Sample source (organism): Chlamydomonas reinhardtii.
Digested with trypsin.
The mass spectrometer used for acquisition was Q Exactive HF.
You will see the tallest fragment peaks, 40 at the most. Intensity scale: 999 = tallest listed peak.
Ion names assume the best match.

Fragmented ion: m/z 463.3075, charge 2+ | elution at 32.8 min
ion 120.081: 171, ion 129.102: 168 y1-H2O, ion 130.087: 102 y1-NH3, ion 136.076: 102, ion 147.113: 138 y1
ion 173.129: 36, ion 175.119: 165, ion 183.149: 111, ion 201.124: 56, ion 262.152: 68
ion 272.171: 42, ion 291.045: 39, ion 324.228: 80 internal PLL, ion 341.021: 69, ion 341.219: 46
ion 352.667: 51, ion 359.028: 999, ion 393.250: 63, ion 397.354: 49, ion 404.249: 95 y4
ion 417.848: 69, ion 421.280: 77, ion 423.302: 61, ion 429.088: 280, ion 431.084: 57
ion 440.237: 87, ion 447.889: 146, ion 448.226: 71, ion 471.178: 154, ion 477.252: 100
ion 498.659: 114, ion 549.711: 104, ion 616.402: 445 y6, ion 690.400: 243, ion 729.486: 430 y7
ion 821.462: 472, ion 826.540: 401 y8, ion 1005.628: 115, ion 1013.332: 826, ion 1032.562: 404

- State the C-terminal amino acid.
  K, lysine.

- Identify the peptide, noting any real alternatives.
  1. VPLLVVASK, confident

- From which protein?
  CRM domain-containing protein (CHLRE_14g630301v5, A0A2K3CYN2), residues 876 to 884.